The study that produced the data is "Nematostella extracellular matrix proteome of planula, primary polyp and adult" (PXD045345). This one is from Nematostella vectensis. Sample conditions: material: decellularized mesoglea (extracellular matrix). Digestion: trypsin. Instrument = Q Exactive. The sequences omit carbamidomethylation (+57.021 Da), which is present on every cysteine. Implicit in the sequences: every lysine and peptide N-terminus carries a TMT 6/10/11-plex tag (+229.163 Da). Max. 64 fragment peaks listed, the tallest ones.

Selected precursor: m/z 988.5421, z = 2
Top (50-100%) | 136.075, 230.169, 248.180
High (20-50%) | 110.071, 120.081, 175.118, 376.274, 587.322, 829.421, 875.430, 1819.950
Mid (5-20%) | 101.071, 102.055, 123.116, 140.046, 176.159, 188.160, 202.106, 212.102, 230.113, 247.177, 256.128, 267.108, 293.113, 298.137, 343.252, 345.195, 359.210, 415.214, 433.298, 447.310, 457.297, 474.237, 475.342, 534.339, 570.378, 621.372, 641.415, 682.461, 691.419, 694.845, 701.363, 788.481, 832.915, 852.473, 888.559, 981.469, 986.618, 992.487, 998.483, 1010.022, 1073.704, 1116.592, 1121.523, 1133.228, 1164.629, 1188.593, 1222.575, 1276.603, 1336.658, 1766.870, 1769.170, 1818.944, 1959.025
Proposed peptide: LNLAFVVDGSGSINNAR (prob. 0.99)
PTMs: only the fixed ones | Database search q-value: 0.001 | Source protein: VWFA domain-containing protein (NEMVEDRAFT_v1g133516, A7SV23) | Location: 6-22 | Organism: Nematostella vectensis | Measured neutral mass: 1975.070 Da
Matched peaks: 230.169 tag ion, 875.430 y9, 120.081 imm(F), 587.322 y5, 175.118 y1, 457.297 b2, 641.415 b4, 343.252 b1, 788.481 b5, 570.378 b3, 474.237 y4, 1188.593 y12, 694.845 y14-18^2, 986.618 b7